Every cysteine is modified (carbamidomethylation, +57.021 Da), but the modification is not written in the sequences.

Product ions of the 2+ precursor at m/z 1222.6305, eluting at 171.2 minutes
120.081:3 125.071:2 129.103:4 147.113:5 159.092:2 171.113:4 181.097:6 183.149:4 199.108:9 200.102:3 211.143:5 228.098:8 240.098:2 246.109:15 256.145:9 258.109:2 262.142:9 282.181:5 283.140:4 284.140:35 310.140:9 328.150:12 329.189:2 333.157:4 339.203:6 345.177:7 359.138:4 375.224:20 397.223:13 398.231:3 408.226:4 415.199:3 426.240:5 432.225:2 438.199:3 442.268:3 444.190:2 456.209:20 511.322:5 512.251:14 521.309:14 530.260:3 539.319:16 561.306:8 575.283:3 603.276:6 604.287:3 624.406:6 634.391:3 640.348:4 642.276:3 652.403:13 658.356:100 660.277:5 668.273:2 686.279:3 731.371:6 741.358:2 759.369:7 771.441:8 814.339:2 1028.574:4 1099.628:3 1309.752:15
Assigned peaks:
147.113,y1 +K
262.142,y2 +D
375.224,y3 +I
561.306,y4 +W
658.356,y5 +P
771.441,y6 +I
1028.574,y9 +GSL
1309.752,y12 +PLA
246.109,b3 +SGT
129.103,y1-H2O
640.348,y5-H2O
228.098,b3-H2O
359.138,b4-H2O
686.279,b7-H2O
814.339,b8-H2O
171.113,internal PT-CO
181.097,internal PT-H2O
183.149,internal PL-CO
199.108,internal PT
211.143,internal PL
240.098,internal EQ-H2O
256.145,internal PW-CO
258.109,internal EQ
282.181,internal PLA
284.140,internal PW
310.140,internal PTE-H2O
328.150,internal PTE
333.157,internal QFG
339.203,internal PLAG
397.223,internal IPW
415.199,internal WID
432.225,internal QFGV
456.209,internal PTEQ
512.251,internal PWID
539.319,internal PLAGSL
603.276,internal PTEQF
120.081,Imm-F
159.092,Imm-W
Sequences that fit:
1) SGTMPTEQFGVPLAGSLIPWIDK | high, 90%
Intensity explained: 77%
Cleavages seen: 9 of 22
Neutral mass: 2443.246 Da

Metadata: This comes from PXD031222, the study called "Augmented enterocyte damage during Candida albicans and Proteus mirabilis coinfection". Species in the dataset: Candida albicans and Proteus mirabilis HI4320. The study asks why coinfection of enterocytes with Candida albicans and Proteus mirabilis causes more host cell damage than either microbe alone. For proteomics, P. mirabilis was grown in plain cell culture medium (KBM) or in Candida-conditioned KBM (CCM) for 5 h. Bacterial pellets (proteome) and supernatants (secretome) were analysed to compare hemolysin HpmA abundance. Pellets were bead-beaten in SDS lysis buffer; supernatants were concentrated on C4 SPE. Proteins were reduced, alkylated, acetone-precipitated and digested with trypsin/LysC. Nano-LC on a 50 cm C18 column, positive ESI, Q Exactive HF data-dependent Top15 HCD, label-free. Sample details: strain: HI4320; medium: KBM cell culture medium; treatment: none (unconditioned medium); time: 5 h. enzyme=trypsin. Which instrument? Q Exactive HF.